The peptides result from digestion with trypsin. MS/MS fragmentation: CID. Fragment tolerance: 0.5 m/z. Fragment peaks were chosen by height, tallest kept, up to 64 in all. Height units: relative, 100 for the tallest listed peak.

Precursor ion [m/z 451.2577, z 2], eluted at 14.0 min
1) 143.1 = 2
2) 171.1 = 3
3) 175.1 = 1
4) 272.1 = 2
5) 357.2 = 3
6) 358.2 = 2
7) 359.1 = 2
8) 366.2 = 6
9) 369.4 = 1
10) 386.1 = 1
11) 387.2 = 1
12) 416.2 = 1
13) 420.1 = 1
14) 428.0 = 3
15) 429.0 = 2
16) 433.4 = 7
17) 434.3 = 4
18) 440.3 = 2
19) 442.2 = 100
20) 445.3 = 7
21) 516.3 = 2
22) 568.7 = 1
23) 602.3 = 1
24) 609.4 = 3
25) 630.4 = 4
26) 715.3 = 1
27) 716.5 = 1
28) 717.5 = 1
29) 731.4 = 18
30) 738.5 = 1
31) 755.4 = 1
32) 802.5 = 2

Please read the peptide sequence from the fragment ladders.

The neutral mass of the precursor (m/z 451.2577, 2+) is 900.501 Da.

y ladder, starting at 19.018 for water plus a proton, read from the C-terminus:
y? 445.3: +426.3 = a stretch of undetermined residues
y? 516.3: +71.0 = A
y? 630.4: +114.1 = N
y? 731.4: +101.0 = T
y? 802.5: +71.1 = A
Subtract the last y ion from the whole peptide (MH+): 99.0 = V

b fragments, read from the N-terminus, starting with one proton (1.007):
b2 171.1: +170.1 = a mass that would fit A + V, or G + L/I
b? 755.4: +584.3 = a stretch of undetermined residues
Remainder from the last b ion to MH+ minus water: 128.1 = K/Q

From b 755.4, y 445.3 and the neutral mass: 298.2 = a stretch of undetermined residues

Result: VATNA<gap 298.2>(K/Q), incomplete where a mass is shown.

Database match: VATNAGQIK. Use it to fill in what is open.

298.2 Da is GQI, whose residues add up to 298.164.
Calculated mass 900.503 Da; observed 900.501 Da.

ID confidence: almost certain, 99%
Annotation:
y4 445.3
y5 +A 516.3
y6 +N 630.4
y7 +T 731.4
y7++ 366.2
y8 +A 802.5
b2 +VA 171.1
b8 755.4
y7-H2O++ 357.2
precursor-H2O++ 442.2